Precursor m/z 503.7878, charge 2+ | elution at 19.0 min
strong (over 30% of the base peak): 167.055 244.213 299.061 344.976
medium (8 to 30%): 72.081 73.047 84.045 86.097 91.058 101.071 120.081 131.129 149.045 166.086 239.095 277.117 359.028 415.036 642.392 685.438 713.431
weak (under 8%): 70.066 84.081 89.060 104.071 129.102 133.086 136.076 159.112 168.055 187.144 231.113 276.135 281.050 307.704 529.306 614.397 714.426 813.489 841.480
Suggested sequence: TLRASLAQF 98%
Molecular formula: C45H75N13O13; Monoisotopic mass: 1005.5607 Da; Mass error: +0.3 ppm; Backbone bonds with an ion: 4 of 8; Taxon: Homo sapiens; Residues the ladder does not order: T1-S5
Explained peaks: imm(L/I) = 86.097 | imm(F) = 120.081 | y1 = 166.086 | imm(Q) = 101.071 | imm(Q-NH3) = 84.045 | b7 = 713.431 | b6 = 642.392 | a7 = 685.438 | y2-NH3 = 277.117 | a6 = 614.397 | y2-H2O = 276.135 | a8 = 813.489 | b8 = 841.480 | b5 = 529.306 | a2 = 187.144

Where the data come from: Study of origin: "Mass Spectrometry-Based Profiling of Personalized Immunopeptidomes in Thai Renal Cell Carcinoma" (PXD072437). Organism: Homo sapiens. Experimental condition: material: kidney tumour tissue; clinical group: renal cell carcinoma; extract: HLA class I immunopeptides (W6/32 immunoprecipitation); fraction: 4. These peptides were analyzed without prior protease digestion. Instrument of acquisition: Q Exactive HF.